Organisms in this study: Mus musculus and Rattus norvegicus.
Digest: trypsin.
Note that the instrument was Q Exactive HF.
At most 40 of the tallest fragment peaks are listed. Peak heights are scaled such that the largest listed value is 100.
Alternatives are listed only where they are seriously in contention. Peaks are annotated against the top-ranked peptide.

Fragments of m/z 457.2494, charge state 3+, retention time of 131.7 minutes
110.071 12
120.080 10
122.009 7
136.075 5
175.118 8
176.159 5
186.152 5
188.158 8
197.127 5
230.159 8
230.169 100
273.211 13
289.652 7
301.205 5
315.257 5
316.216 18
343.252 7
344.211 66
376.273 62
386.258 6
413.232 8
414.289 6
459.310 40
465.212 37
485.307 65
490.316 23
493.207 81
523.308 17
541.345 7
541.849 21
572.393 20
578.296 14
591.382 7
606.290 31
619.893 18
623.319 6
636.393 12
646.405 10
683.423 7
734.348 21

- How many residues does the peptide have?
  A total of 7 residues.

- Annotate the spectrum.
  cleaved tag: 230.17
a1: 316.22
b1: 344.21
y1: 376.27
y2-CH4SO: 459.31
a2: 465.21
b2: 493.21
y2: 523.31
y3-CH4SO: 572.39
a3: 578.30
b3: 606.29
y3: 636.39
b4: 734.35

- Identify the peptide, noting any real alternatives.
  (+229.16)-NC(+45.99)IQLM(+15.99)K(+229.16), probability 0.99

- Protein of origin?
  Tripeptidyl-peptidase 2 (Tpp2, Q64514, Mus musculus), residues 1230 to 1236 (other genes whose proteins hold it: 1).

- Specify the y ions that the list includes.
  y1, y2 and y3.